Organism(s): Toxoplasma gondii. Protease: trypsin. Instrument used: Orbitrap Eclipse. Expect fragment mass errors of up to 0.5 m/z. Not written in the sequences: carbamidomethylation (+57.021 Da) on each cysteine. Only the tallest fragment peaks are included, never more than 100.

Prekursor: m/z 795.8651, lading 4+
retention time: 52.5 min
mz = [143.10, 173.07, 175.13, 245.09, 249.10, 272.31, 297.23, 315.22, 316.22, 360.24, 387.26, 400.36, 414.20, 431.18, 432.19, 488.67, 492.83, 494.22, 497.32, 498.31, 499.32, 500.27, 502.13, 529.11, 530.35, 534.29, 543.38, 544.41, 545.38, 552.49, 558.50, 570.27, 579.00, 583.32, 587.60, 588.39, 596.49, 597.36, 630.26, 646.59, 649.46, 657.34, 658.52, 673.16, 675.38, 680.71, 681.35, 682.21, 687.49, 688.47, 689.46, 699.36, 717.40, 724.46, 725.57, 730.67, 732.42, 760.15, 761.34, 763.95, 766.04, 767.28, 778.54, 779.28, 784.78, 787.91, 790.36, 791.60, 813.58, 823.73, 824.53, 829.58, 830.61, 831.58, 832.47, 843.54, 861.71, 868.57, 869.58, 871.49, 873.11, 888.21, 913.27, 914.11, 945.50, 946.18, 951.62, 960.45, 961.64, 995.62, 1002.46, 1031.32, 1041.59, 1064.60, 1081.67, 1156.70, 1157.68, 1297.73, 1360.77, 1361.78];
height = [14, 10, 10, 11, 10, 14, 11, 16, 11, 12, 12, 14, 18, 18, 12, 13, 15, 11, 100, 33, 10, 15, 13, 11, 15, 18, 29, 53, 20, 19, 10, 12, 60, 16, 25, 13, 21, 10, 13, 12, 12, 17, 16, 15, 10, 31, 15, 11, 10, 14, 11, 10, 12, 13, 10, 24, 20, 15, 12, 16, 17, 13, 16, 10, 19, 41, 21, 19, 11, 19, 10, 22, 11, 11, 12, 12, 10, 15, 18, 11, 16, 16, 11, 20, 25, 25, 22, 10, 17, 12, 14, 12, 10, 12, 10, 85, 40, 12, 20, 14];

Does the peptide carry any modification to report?
Yes. To report: oxidation on M21.

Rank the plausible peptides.
* AAGDVDTSTTTTAVDEDAVGM[Oxidation]PTEGDIPKGDK - 99%

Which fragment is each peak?
143.10 is b2, 297.23 is b4-H2O, 315.22 is b4, 414.20 is b5, 544.41 is y5, 545.38 is y5 iso1, 579.00 is y11 2+, 630.26 is b7, 657.34 is y6, 699.36 is b8-H2O, 717.40 is b8, 823.73 is y16 2+, 829.58 is y8, 830.61 is y8 iso1, 861.71 is b18 2+, 888.21 is y17 2+, 945.50 is y18 2+, 1041.59 is y10-H2O, 1156.70 is y11, 1157.68 is y11 iso1, 1360.77 is y13, 1361.78 is y13 iso1

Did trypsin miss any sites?
The peptide has 1, after K29.

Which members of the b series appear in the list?
b2, b4, b5, b7, b8 and b18.